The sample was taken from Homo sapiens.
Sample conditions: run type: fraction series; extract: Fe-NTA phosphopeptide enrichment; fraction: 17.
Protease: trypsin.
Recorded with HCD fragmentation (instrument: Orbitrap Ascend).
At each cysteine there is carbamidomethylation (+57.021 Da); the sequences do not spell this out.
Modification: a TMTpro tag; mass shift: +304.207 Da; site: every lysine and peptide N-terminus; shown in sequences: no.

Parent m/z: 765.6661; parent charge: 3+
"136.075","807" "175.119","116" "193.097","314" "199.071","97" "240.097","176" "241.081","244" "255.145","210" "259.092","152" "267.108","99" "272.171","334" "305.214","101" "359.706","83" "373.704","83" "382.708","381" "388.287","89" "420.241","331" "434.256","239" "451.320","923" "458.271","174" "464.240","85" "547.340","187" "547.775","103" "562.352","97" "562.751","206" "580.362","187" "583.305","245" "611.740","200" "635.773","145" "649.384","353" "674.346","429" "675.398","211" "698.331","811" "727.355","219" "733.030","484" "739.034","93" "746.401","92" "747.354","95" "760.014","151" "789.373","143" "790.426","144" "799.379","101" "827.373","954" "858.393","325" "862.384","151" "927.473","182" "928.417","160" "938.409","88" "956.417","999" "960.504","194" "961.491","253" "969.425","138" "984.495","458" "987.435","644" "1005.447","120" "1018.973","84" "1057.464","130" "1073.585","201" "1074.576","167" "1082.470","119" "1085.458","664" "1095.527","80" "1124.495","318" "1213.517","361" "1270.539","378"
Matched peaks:
y1 +K: 451.320
y2 +E: 580.362
y3 +S[+79.9663]: 747.354
y4 +D: 862.384
y6 +GY: 1082.470
b1 +D: 420.241
b2 +Y: 583.305
b3 +D: 698.331
b4 +E: 827.373
b5 +E: 956.417
b6 +E: 1085.458
b7 +Q: 1213.517
b8 +G: 1270.539
y2-H2O: 562.352
y3-H3PO4: 649.384
y4-H3PO4 2+: 382.708
y5-H3PO4: 927.473
y5-H3PO4 2+: 464.240
y6-H3PO4: 984.495
b5-H2O: 938.409
a4: 799.379
a5: 928.417
a6: 1057.464
int. EE-H2O: 241.081
int. EE: 259.092
immonium Y: 136.075
intact tag: 305.214
Sequence: DYDEEEQGYDS[+79.9663]EK (very high, 99%)
Calculated monoisotopic mass: 2293.9761 Da | Bond coverage: 12 of 12 | Protein: Serine/arginine-rich splicing factor 11 (SRSF11, Q05519) | Location: 424-436 | Organism: Homo sapiens | Observed mass: 2293.976 Da | Residues the ladder does not order: none